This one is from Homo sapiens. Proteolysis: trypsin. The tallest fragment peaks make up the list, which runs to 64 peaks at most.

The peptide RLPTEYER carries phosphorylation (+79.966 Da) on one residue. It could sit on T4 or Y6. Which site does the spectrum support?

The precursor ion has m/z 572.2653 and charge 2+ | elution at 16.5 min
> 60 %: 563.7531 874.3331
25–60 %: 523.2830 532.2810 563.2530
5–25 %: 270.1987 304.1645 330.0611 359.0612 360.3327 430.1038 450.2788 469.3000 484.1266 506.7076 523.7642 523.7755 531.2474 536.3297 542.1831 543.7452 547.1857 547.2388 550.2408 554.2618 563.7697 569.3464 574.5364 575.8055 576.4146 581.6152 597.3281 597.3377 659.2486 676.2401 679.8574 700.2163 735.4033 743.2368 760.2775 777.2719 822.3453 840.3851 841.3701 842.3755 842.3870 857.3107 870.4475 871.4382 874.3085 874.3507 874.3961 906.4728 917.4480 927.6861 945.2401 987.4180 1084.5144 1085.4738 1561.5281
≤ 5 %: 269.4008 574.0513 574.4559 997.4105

The location is Y6: RLPTEY[Phospho]ER. Ion evidence (y3 at 547.1857, b5 at 597.3377 and y4 at 676.2401) fits Y6, not T4.

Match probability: 0.99
Marked peaks: 563.7531 [prec-17^2], 874.3331 [y6], 563.2530 [prec-18^2], 523.2830 [prec-98^2], 987.4180 [y7], 857.3107 [y6-17], 822.3453 [b6-18], 304.1645 [y2], 597.3377 [b5], 676.2401 [y4], 450.2788 [b4-18], 547.1857 [y3], 777.2719 [y5]